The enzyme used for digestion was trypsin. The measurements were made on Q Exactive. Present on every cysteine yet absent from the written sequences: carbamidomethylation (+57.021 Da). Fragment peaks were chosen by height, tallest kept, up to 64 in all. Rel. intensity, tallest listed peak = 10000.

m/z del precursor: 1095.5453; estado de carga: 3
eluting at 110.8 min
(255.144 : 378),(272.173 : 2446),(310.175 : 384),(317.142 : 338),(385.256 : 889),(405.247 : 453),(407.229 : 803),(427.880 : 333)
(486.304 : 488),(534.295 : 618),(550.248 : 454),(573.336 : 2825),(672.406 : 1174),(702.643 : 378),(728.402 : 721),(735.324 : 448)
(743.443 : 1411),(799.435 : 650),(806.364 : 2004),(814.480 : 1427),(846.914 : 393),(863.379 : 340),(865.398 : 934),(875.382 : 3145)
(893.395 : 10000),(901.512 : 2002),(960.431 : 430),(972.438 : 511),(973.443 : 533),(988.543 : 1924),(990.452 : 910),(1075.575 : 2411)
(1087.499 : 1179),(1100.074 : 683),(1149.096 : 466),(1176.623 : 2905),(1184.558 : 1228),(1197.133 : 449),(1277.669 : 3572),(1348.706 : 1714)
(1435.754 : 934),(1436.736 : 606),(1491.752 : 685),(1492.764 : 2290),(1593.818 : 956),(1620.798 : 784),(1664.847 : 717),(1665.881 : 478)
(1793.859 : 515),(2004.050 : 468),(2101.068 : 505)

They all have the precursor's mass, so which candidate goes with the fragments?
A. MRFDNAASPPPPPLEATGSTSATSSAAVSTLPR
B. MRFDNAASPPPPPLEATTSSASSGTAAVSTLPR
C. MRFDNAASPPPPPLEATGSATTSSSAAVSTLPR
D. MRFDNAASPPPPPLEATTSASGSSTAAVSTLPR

MRFDNAASPPPPPLEATGSATTSSSAAVSTLPR, candidate C.

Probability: 0.99
Peak assignments: 272.173 y2+ +PR; 385.256 y3+ +L; 486.304 y4+ +T; 573.336 y5+ +S; 672.406 y6+ +V; 743.443 y7+ +A; 814.480 y8+ +A; 901.512 y9+ +S; 988.543 y10+ +S; 1075.575 y11+ +S; 1176.623 y12+ +T; 1277.669 y13+ +T; 1348.706 y14+ +A; 1435.754 y15+ +S; 1492.764 y16+ +G; 1593.818 y17+ +T; 1664.847 y18+ +A; 2004.050 y21+ +PLE; 2101.068 y22+ +P; 550.248 b4+; 735.324 b6+ +NA; 806.364 b7+ +A; 893.395 b8+ +S; 990.452 b9+ +P; 1087.499 b10+ +P; 1184.558 b11+ +P; 1491.752 b14+ +PPL; 1620.798 b15+ +E; 255.144 y2-NH3+; 875.382 b8-H2O+; 972.438 b9-H2O+; 407.229 a3+; 865.398 a8+; 534.295 int. PPPLE; 973.443 b9-H2O+ isotope